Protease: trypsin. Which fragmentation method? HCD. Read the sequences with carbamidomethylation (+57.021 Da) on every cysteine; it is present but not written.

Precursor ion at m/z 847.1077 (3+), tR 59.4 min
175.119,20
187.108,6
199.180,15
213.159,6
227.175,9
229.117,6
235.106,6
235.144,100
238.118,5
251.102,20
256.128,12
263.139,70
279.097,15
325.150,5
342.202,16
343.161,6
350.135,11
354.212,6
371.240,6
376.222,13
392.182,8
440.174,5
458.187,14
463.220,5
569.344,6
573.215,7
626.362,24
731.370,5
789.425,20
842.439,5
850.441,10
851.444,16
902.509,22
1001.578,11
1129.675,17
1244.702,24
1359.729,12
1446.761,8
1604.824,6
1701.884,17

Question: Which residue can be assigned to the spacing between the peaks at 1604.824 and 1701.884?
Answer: For a gap of 97.060, the match is proline (P), with residue mass 97.053.

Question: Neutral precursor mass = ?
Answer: From (m/z − 1.00728) × 3 we get 2538.301 Da.

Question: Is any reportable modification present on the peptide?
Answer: Yes. To be listed: deamidation on N12.

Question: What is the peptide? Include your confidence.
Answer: YVLLDYAPGTSN[Deamidated]DKVLYGPTPVR - near certain

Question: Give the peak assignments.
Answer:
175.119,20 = y1
187.108,6 = n/a
199.180,15 = int(LL-CO)
213.159,6 = int(VL)
227.175,9 = int(LL)
229.117,6 = int(LD)
235.106,6 = int(YA)
235.144,100 = a2
238.118,5 = int(PGT-H2O)
251.102,20 = int(DY-CO)
256.128,12 = int(PGT)
263.139,70 = b2
279.097,15 = int(DY)
325.150,5 = n/a
342.202,16 = int(LLD)
343.161,6 = int(PGTS)
350.135,11 = int(DYA)
354.212,6 = y3-NH3
371.240,6 = y3
376.222,13 = b3
392.182,8 = int(LDY)
440.174,5 = n/a
458.187,14 = int(PGTSN[Deamidated])
463.220,5 = int(LDYA)
569.344,6 = y5
573.215,7 = int(PGTSN[Deamidated]D)
626.362,24 = y6
731.370,5 = n/a
789.425,20 = y7
842.439,5 = y16-H2O^2+
850.441,10 = n/a
851.444,16 = y16^2+
902.509,22 = y8
1001.578,11 = y9
1129.675,17 = y10
1244.702,24 = y11
1359.729,12 = y12
1446.761,8 = y13
1604.824,6 = y15
1701.884,17 = y16

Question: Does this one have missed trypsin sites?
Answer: Missed cleavages: 1; C-terminal to K14.

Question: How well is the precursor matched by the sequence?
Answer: The deviation from the calculated m/z of 847.1075 is +0.3 ppm.

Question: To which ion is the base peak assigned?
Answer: m/z 235.144 is due to a2, that is, the first 2 residues (YV), charge 1+, minus CO.

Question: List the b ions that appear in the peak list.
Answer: b2 and b3.